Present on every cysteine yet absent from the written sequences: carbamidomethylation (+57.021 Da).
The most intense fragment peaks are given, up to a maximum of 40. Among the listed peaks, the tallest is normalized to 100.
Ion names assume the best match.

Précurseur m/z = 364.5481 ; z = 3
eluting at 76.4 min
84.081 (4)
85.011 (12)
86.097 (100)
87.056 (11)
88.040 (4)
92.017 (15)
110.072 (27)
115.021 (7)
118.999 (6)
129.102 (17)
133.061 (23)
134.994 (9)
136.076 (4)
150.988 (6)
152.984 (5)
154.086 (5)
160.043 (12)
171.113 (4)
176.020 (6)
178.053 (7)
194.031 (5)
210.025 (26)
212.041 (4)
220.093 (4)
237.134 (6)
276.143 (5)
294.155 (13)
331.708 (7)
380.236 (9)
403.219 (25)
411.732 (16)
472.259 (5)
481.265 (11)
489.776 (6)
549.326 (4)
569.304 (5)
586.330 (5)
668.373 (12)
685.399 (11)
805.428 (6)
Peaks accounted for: 86.097 imm(L/I), 110.072 imm(H), 403.219 y7-NH3²⁺, 133.061 y1, 411.732 y7²⁺, 294.155 int GVH, 668.373 y6-NH3, 87.056 imm(N), 481.265 y9-NH3²⁺, 685.399 y6, 380.236 b7²⁺, 331.708 b6²⁺, 805.428 y7-NH3, 489.776 y9²⁺, 237.134 int VH, 569.304 y5-NH3, 586.330 y5, 220.093 y2, 171.113 b2
Peptide call: IGVHVRPLSN (firm, 99%)
PTMs: none | Molecular formula: C48H82N16O13 | Calculated mass: 1090.6247 Da | Share of listed intensity explained: 64% | Backbone bonds with an ion: 9 of 9 | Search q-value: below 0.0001 | Neutral mass: 1090.622 Da | Order not shown by the fragments: none

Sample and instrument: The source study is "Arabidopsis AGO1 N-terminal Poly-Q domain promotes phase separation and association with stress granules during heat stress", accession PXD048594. The sample analysed here came from Arabidopsis thaliana. Proteolysis: trypsin. Measurements were performed with Q Exactive Plus as the instrument.